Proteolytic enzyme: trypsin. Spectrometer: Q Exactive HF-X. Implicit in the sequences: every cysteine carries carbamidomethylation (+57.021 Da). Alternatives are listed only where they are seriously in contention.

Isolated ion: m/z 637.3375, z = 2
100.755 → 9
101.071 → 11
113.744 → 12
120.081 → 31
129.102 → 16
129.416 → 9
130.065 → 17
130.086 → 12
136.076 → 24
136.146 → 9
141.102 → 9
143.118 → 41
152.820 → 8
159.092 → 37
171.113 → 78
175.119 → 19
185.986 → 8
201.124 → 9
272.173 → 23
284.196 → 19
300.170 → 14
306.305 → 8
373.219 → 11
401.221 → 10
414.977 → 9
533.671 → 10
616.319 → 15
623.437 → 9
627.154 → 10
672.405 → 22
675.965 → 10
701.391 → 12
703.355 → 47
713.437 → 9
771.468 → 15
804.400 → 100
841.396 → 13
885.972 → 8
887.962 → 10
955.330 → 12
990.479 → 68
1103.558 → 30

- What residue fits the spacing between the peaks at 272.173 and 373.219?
  The difference is 101.046, which corresponds to threonine (T), residue mass 101.048.

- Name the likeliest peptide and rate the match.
  AVLWTSGWTPR
Confidence: secure, 99%

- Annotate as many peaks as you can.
  804.400,y7
171.113,b2
990.479,y8
703.355,y6
143.118,a2
159.092,W immonium
1103.558,y9
272.173,y2
284.196,b3
175.119,y1
616.319,y5
300.170,LW internal
373.219,y3
401.221,LWT internal

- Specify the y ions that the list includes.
  y1, y2, y3, y5, y6, y7, y8 and y9.

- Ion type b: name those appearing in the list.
  b2 and b3.

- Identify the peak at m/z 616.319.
  The peak at m/z 616.319 is assigned to y5, which represents the last 5 residues (GWTPR), charge 1+.

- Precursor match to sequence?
  Against the calculated m/z of 637.3380, the error is -0.8 ppm.